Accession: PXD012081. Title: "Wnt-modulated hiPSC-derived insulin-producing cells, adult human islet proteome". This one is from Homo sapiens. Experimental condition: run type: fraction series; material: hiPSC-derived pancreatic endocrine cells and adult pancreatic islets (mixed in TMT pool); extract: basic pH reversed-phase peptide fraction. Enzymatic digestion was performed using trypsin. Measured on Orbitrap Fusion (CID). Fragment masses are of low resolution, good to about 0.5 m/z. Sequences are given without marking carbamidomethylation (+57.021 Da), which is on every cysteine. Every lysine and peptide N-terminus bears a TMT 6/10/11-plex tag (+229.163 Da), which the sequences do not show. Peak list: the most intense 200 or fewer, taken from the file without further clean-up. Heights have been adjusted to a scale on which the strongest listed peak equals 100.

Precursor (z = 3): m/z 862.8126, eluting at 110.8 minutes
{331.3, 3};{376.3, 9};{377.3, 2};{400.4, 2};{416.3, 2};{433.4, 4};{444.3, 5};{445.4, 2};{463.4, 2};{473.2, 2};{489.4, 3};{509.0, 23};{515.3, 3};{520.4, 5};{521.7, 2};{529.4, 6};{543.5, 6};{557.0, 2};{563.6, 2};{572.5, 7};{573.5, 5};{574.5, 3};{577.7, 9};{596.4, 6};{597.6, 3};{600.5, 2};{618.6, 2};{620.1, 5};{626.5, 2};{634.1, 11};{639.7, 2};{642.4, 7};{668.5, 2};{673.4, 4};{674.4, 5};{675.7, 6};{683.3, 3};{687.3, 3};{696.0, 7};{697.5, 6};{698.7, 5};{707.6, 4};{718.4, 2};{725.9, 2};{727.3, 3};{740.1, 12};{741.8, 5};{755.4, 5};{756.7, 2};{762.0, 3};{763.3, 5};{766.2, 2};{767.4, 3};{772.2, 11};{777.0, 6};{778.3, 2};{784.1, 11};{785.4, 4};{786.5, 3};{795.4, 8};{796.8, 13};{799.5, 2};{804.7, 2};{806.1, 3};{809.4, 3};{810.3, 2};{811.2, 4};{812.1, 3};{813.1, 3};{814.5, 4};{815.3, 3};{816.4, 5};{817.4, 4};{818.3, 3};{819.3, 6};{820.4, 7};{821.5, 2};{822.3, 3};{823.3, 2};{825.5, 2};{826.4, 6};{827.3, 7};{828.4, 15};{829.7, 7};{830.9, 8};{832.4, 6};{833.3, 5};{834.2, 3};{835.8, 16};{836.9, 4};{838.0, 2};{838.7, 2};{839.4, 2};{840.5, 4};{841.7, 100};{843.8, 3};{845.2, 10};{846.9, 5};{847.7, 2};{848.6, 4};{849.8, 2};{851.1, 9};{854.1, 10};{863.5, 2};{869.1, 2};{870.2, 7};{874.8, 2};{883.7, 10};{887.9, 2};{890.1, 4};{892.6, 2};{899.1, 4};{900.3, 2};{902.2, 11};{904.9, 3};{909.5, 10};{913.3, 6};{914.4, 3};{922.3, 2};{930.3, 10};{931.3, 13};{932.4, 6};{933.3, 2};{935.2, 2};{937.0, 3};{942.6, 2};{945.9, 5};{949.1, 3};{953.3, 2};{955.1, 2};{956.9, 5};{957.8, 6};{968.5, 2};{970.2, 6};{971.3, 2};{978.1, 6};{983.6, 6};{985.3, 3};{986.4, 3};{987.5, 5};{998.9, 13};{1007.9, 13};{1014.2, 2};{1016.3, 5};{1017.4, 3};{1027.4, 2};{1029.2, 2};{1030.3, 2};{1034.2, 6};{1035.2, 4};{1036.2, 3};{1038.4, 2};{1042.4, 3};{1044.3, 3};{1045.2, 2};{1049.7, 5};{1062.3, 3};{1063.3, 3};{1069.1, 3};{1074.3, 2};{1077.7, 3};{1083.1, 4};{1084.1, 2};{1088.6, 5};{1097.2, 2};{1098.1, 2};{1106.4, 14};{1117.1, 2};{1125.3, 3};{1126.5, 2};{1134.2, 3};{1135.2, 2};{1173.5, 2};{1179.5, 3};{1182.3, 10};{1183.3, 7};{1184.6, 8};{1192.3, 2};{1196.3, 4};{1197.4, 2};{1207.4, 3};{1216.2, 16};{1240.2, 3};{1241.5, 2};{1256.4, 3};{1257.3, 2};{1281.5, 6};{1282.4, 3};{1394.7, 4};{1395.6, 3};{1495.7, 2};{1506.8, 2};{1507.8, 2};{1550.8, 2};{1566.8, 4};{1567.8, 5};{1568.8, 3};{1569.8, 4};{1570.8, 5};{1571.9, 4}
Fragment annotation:
* 376.3 = y1 +K
* 784.1 = y5
* 931.3 = y6 +F
* 1173.5 = y8 +EI
* 577.7 = b6 2+
* 634.1 = b7 2+ +I
* 772.2 = b9 2+ +M[Oxidation]E
* 828.4 = b10 2+ +I
* 902.2 = b11 2+ +F
* 1106.4 = b15 2+
* 509.0 = b5 2+ or b9-H2O 3+
* 377.3 = y1 isotope
* 932.4 = y6 isotope
Suggested sequence: NVTKDHIM[Oxidation]EIFSTYGK, probability 0.99
Mods: oxidation on M8
Formula: C108[13C]12H191N24[15N]3O33S
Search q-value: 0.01
Protein match: RNA-binding protein with serine-rich domain 1 (RNPS1, Q15287)
Residues: 171-186
Stretches of unproven order: N1-H6, S12-G15